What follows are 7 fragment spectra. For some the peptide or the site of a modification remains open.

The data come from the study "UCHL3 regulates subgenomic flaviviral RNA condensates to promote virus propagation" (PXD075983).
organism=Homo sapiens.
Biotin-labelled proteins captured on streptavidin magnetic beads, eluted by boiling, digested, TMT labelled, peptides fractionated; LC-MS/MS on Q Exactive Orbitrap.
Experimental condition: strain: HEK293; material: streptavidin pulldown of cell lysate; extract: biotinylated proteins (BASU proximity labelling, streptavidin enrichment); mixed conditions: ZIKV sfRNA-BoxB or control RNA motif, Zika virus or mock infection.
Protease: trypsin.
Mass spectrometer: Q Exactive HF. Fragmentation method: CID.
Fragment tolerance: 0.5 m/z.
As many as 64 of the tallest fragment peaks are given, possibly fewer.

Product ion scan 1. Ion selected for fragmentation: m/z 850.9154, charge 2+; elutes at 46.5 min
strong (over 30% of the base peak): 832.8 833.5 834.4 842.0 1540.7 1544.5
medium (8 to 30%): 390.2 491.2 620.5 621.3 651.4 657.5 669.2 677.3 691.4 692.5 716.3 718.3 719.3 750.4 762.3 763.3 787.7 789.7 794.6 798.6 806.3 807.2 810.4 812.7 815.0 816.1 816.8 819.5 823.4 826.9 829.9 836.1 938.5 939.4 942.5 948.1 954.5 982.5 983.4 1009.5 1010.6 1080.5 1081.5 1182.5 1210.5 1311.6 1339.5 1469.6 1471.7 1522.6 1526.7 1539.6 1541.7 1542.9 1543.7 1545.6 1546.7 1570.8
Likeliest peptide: [TMTpro]-GEEAAGYAQ[Deamidated]ESQR [medium]; or [TMTpro]-GEEAAGYAQESQR picked at isotope +1 [very low]
Organism: Homo sapiens
Fragment matches for the first candidate:
842.0: prec-H2O²⁺
762.3: b5
1081.5: y10
691.4: b4
819.5: b6
939.4: y8
1311.6: b10
1210.5: y11
491.2: b2
763.3: b5 13C
719.3: y6
1339.5: y12
1526.7: b12
390.2: y3
982.5: b7
692.5: b4 13C
1182.5: b9
954.5: a7

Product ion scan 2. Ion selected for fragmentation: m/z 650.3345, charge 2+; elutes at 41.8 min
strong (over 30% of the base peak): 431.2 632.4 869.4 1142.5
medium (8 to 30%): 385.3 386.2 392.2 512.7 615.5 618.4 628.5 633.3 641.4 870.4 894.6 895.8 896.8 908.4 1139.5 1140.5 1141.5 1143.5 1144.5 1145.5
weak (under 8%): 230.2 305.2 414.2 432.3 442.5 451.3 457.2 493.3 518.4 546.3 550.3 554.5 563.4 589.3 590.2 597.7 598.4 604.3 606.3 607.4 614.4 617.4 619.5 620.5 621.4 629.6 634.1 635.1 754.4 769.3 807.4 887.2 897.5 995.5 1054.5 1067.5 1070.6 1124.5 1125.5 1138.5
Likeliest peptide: [TMTpro]-STGGFDGQAR [high]
Elemental formula: C48[13C]7H87N15[15N]2O19 | Monoisotopic mass: 1298.6540 Da | Organism: Homo sapiens
Fragment matches:
869.4: b6
431.2: y4
641.4: prec-H2O²⁺
908.4: y9
870.4: b6 13C
392.2: b1
754.4: b5
1125.5: b9
807.4: y8
432.3: y4 13C
1054.5: b8
607.4: b4
550.3: b3
493.3: b2
589.3: b4-H2O
546.3: y5
414.2: y4-NH3

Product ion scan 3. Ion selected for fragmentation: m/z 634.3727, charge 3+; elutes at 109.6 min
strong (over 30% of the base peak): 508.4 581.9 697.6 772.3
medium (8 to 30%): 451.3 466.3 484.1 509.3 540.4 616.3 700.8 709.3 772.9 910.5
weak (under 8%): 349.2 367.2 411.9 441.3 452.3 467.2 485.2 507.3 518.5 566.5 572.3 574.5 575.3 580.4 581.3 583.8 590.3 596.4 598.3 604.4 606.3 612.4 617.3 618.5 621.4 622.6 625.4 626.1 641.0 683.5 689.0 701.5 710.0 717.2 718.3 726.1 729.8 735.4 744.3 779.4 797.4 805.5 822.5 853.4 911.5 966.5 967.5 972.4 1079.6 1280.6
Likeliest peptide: SPISVPGGSALISNLGK[TMTpro] [high]
Elemental formula: C78[13C]7H146N20[15N]2O26 | Monoisotopic mass: 1900.0954 Da | Organism: Homo sapiens
Fragment matches:
697.6: b15²⁺
508.4: y2
484.1: b5 or b11²⁺
466.3: b5-H2O
709.3: y12²⁺
451.3: y1
700.8: y12-NH3²⁺ or y12-H2O²⁺
540.4: b12²⁺
509.3: y2 13C
621.4: y3
966.5: b11
583.8: b13²⁺
1079.6: b12
967.5: b11 13C
467.2: b5-H2O 13C
822.5: y5
735.4: y4
1280.6: b14
452.3: y1 13C
367.2: b4-H2O
853.4: b10

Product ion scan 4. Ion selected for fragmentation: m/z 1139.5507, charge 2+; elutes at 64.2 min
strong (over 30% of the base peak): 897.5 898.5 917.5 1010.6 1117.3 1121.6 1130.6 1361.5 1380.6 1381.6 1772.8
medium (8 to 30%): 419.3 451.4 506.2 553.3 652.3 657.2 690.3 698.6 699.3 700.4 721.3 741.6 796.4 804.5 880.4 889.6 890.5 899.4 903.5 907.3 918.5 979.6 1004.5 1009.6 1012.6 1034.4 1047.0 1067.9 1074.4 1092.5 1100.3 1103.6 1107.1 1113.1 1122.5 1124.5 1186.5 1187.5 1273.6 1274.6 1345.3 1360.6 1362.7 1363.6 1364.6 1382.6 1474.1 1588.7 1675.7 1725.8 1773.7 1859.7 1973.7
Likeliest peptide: [TMTpro]-NSPSNLSSSSDTGSVGGTYR picked at isotope +1 [fairly high]; or [TMTpro]-NSPSN[Deamidated]LSSSSDTGSVGGTYR [very low]
Elemental formula: C86[13C]7H150N26[15N]2O38 | Monoisotopic mass: 2276.0841 Da | Organism: Homo sapiens
Fragment matches for the first candidate:
897.5: y9
1380.6: b11
917.5: b6
804.5: b5
419.3: b1
889.6: a6
553.3: y5
918.5: b6 13C
1186.5: y12
796.4: y8
1360.6: y14
1004.5: b7
506.2: b2
1273.6: y13
721.3: y7-H2O
1274.6: y13 13C
1012.6: y10
690.3: b4
1187.5: y12 13C
652.3: y6
880.4: y9-NH3

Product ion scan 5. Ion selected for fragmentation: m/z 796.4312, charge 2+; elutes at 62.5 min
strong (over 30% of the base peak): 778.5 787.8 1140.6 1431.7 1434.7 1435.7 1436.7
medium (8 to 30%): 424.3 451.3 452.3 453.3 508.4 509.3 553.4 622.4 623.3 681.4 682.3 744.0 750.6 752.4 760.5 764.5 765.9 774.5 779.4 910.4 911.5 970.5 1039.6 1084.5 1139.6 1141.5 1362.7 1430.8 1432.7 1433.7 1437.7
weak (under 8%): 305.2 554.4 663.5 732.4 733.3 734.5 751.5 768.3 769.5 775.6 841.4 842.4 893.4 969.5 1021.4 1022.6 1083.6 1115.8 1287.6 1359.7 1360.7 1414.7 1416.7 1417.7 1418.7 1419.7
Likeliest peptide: [TMTpro]-FTQC[Carbamidomethyl]QNGK[TMTpro] picked at isotope +1 [medium]; or [TMTpro]-FTQC[Carbamidomethyl]QN[Deamidated]GK[TMTpro] [very low]
Organism: Homo sapiens
Fragment matches for the first candidate:
787.8: prec-NH3²⁺
1140.6: b7
452.3: b1
508.4: y2
910.4: y5
1141.5: b7 13C
622.4: y3
750.6: y4
681.4: b3
1139.6: y7
453.3: b1 13C
553.4: b2
424.3: a1
451.3: y1
751.5: y4 13C
841.4: b4
1083.6: b6
969.5: b5
893.4: y5-NH3
732.4: y4-H2O
663.5: b3-H2O
1021.4: y6-NH3

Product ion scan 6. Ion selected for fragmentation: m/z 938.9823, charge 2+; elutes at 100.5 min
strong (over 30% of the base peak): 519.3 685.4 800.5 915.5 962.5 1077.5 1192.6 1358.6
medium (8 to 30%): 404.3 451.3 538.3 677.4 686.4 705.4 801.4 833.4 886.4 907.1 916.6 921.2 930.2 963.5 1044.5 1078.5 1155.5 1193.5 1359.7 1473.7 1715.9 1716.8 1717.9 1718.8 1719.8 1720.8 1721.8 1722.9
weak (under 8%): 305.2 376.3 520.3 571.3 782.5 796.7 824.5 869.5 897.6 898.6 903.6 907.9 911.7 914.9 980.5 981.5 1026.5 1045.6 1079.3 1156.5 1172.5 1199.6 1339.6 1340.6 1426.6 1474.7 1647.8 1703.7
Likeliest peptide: [TMTpro]-VDWQEN[Deamidated]DFSK[TMTpro] [high]
Elemental formula: C72[13C]14H127N15[15N]4O27 | Monoisotopic mass: 1875.9500 Da | Organism: Homo sapiens
Fragment matches:
800.5: y4
1077.5: b6
685.4: y3
519.3: b2
1192.6: b7
1358.6: y8
915.5: y5
962.5: b5
930.2: prec-H2O²⁺
1473.7: y9
833.4: b4
1044.5: y6
1359.7: y8 13C
404.3: b1
801.4: y4 13C
1078.5: b6 13C
705.4: b3
916.6: y5 13C
451.3: y1
1193.5: b7 13C
963.5: b5 13C
686.4: y3 13C
538.3: y2
677.4: a3
1155.5: y7-NH3
1339.6: b8
376.3: a1
1172.5: y7
1045.6: y6 13C
1474.7: y9 13C
1026.5: y6-H2O
1426.6: b9
782.5: y4-H2O
897.6: y5-H2O
1156.5: y7-NH3 13C

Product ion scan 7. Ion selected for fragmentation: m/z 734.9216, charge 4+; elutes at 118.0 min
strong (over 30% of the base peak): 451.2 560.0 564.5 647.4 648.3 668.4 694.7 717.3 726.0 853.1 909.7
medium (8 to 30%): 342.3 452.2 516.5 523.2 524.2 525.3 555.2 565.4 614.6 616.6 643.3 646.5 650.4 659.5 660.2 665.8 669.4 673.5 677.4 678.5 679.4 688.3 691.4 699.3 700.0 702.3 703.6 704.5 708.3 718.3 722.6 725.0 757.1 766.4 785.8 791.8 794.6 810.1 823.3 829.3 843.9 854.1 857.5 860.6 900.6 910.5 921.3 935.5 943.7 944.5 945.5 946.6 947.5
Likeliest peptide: [TMTpro]-QTLPISGSQTGSSGVISPQELLK[TMTpro] picked at isotope +1 [high]
Elemental formula: C116[13C]14H221N29[15N]4O42 | Monoisotopic mass: 2934.6523 Da | Organism: Homo sapiens
Fragment matches:
909.7: b16²⁺
451.2: y1
560.0: y7²⁺
853.1: b15²⁺
647.4: b3
564.5: y2
694.7: y10²⁺
944.5: b6
659.5: y3-H2O or b10²⁺
452.2: y1 13C
945.5: b6 13C
810.1: y13²⁺
857.5: b5
565.4: y2 13C
677.4: y3
860.6: y14²⁺